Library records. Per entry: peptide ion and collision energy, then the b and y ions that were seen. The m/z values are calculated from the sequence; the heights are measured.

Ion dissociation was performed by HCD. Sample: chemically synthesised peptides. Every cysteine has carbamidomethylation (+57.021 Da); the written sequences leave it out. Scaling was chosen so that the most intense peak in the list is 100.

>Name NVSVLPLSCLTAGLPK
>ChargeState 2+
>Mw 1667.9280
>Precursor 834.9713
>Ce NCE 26
m/z       Abund     annotation
-----------------------------
147.113   5         y1
214.119   29        b2
244.166   14        y2
301.151   7         b3
357.250   2         y3
400.219   22        b4
485.308   6         y5
513.303   21        b5
578.823   17        y11(2+)
586.356   2         y6
635.365   10        y12(2+)
859.471   3         y8
946.503   6         y9
1156.639  100       y11
1269.724  24        y12
1368.792  4         y13
1455.824  10        y14
//

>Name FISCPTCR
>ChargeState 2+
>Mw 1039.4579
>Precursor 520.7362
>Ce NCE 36
m/z       Abund     annotation
-----------------------------
175.119   21        y1
261.160   11        b2
335.150   2         y2
348.192   2         b3
436.197   4         y3
533.250   40        y4
693.281   13        y5
780.313   100       y6
893.397   7         y7
//

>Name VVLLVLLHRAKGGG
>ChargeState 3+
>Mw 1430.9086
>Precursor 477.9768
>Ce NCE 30
m/z       Abund     annotation
-----------------------------
199.144   27        b2
341.691   6         y7(2+)
454.775   16        y9(2+)
504.309   37        y10(2+)
560.851   26        y11(2+)
617.393   100       y12(2+)
666.927   11        y13(2+)
682.374   17        y7
795.458   20        y8
908.542   15        y9
1007.611  7         y10
//

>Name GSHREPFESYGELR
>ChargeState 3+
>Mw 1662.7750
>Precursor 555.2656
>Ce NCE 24
m/z       Abund     annotation
-----------------------------
145.061   3         b2
175.119   4         y1
219.614   1         b4(2+)
282.120   3         b3
284.135   7         b5(2+)
288.203   28        y2
319.169   8         y5(2+)
332.662   10        b6(2+)
362.685   6         y6(2+)
406.196   37        b7(2+)
417.246   4         y3
427.206   2         y7(2+)
438.221   4         b4
470.717   82        b8(2+)
474.267   53        y4
500.740   1         y8(2+)
514.233   43        b9(2+)
549.267   100       y9(2+)
567.263   13        b5
595.765   15        b10(2+)
613.788   1         y10(2+)
624.276   6         b11(2+)
637.330   26        y5
664.316   1         b6
688.797   23        b12(2+)
691.839   18        y11(2+)
724.362   50        y6
745.339   1         b13(2+)
760.368   13        y12(2+)
811.385   7         b7
853.405   21        y7
940.427   6         b8
1000.473  3         y8
1027.459  3         b9
1097.526  2         y9
1226.569  1         y10
//

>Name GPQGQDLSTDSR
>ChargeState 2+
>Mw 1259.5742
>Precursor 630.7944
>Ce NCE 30
m/z       Abund     annotation
-----------------------------
155.081   18        b2
175.119   3         y1
262.151   58        y2
283.140   12        b3
340.162   9         b4
377.178   6         y3
468.220   7         b5
478.226   10        y4
553.757   3         y10(2+)
565.258   47        y5
583.247   5         b6
602.284   25        y11(2+)
678.342   34        y6
696.331   3         b7
783.363   1         b8
793.369   50        y7
921.427   21        y8
978.449   100       y9
999.438   7         b10
1106.507  21        y10
//

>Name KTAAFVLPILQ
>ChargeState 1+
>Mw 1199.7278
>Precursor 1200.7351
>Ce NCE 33
m/z       Abund     annotation
-----------------------------
147.076   5         y1
230.150   3         b2
260.160   5         y2
301.187   3         b3
372.224   6         b4
470.297   15        y4
519.293   24        b5
583.381   8         y5
618.361   53        b6
731.445   100       b7
828.498   11        b8
941.582   16        b9
1054.666  11        b10
//

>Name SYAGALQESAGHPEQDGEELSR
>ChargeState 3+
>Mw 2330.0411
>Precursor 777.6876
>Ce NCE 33
m/z       Abund     annotation
-----------------------------
175.119   15        y1
251.103   49        b2
262.151   5         y2
322.140   11        b3
375.235   6         y3
379.161   5         b4
450.198   8         b5
504.278   7         y4
580.265   12        y10(2+)
648.794   11        y11(2+)
677.305   8         y12(2+)
690.342   30        y6
691.341   11        b7
712.824   10        y13(2+)
756.340   20        y14(2+)
805.369   9         y7
820.861   21        y15(2+)
821.361   20        b16(2+)
884.890   16        y16(2+)
933.427   14        y8
941.432   29        y17(2+)
976.951   10        y18(2+)
1005.462  24        y19(2+)
1040.980  23        y20(2+)
1062.470  7         y9
1159.523  100       y10
1296.582  7         y11
1353.603  14        y12
1424.640  3         y13
//

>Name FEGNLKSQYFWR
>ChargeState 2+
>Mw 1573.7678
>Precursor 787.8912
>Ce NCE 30
m/z       Abund     annotation
-----------------------------
175.119   17        y1
277.118   30        b2
334.140   9         b3
345.184   2         b6(2+)
361.198   13        y2
448.183   22        b4
507.761   9         y7(2+)
508.267   20        y3
561.267   15        b5
564.303   6         y8(2+)
621.325   7         y9(2+)
649.836   57        y10(2+)
671.330   17        y4
689.362   4         b6
714.357   20        y11(2+)
776.394   6         b7
799.389   19        y5
886.421   100       y6
904.452   2         b8
1014.516  65        y7
1067.516  3         b9
1127.600  16        y8
1214.584  3         b10
1241.643  3         y9
1298.664  17        y10
1400.663  2         b11
//

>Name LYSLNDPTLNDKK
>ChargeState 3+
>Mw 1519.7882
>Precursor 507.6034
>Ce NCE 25
m/z       Abund     annotation
-----------------------------
138.108   1         y2(2+)
147.113   2         y1
252.642   1         y4(2+)
275.208   8         y2
277.155   19        b2
309.184   1         y5(2+)
359.708   1         y6(2+)
364.187   3         b3
390.235   1         y3
408.235   19        y7(2+)
465.748   1         y8(2+)
477.271   1         b4
504.278   4         y4
522.770   11        y9(2+)
579.312   8         y10(2+)
591.314   1         b5
617.362   3         y5
622.828   100       y11(2+)
687.849   1         b12(2+)
704.359   25        y12(2+)
706.341   2         b6
718.409   2         y6
815.462   12        y7
904.441   1         b8
930.489   2         y8
1017.525  1         b9
1044.532  4         y9
1157.616  1         y10
1244.648  1         y11
1246.595  1         b11
//